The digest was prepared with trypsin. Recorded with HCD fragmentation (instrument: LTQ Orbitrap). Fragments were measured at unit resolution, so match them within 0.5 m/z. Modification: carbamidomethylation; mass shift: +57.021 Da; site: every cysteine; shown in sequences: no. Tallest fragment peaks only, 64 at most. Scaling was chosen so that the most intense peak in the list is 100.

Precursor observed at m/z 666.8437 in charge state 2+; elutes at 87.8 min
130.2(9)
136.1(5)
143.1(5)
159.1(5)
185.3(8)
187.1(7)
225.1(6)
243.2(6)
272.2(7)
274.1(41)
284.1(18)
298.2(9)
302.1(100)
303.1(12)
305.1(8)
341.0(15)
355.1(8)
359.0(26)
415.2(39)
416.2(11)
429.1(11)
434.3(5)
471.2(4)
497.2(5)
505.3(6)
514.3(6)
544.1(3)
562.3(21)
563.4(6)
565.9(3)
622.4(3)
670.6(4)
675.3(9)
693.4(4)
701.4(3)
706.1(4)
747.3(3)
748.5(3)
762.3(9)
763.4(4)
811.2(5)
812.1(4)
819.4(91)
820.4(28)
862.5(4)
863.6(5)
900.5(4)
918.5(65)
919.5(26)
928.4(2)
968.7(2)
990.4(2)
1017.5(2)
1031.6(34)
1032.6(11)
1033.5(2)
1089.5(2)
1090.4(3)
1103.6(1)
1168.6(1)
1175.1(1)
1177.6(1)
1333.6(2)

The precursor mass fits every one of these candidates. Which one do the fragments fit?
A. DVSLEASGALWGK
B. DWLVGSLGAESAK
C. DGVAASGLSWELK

DWLVGSLGAESAK, candidate B. Matched b and y ions: 5 for A, 12 for B and 3 for C.

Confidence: 0.99
Fragment matches: 302.1 b(2)+ | 819.4 y(9)+ | 918.5 y(10)+ | 274.1 a(2)+ | 415.2 b(3)+ | 1031.6 y(11)+ | 820.4 y(9)+ 13C | 919.5 y(10)+ 13C | 562.3 y(6)+ | 284.1 b(2)-H2O+ | 1032.6 y(11)+ 13C | 762.3 y(8)+ | 675.3 y(7)+ | 305.1 y(3)+ | 505.3 y(5)+ | 514.3 b(4)+ | 563.4 y(6)+ 13C | 497.2 b(4)-NH3+ | 159.1 imm W | 434.3 y(4)+ | 763.4 y(8)+ 13C | 900.5 y(10)-H2O+ | 1168.6 b(12)-H2O+